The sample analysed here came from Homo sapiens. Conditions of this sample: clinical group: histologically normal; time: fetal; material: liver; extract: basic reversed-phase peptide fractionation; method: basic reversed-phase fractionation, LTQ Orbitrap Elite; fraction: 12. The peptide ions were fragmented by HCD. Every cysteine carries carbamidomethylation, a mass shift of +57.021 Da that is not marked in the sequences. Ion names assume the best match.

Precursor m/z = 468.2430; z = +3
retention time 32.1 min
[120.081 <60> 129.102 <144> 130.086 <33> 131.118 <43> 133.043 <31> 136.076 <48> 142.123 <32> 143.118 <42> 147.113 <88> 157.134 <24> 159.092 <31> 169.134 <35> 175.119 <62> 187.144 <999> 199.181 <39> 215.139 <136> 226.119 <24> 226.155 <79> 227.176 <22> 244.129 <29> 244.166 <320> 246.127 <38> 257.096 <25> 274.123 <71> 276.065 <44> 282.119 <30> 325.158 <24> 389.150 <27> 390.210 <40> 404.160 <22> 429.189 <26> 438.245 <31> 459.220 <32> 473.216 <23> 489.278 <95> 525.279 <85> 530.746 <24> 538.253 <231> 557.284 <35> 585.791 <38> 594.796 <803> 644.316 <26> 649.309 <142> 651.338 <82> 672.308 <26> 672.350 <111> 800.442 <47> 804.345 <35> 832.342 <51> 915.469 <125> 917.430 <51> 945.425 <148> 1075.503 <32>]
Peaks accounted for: 147.11 (y_1), 244.17 (y_2), 438.25 (y_4), 525.28 (y_5), 672.35 (y_6), 800.44 (y_7), 915.47 (y_8), 1075.50 (y_9), 538.25 (y_9 2+), 594.80 (y_10 2+), 651.34 (y_11 2+), 215.14 (b_2), 129.10 (y_1-H2O), 130.09 (y_1-NH3), 226.16 (y_2-H2O), 585.79 (y_10-H2O 2+), 187.14 (a_2), 199.18 (internal-IL-CO), 227.18 (internal-IL), 244.13 (internal-DK), 246.13 (internal-LC-CO), 274.12 (internal-LC), 276.07 (internal-CD), 282.12 (internal-SGH), 389.15 (internal-LCD), 404.16 (internal-CDK), 429.19 (internal-FSGH), 120.08 (Imm-F), 133.04 (Imm-C(cam))
Top candidate: TILCDKFSGHPK (99%)
Mods: only the fixed ones
Calculated mass: 1401.7075 Da
Error: -0.2 ppm
Explained intensity: 77%
Neutral mass: 1401.707 Da
Order taken from the database: G9-H10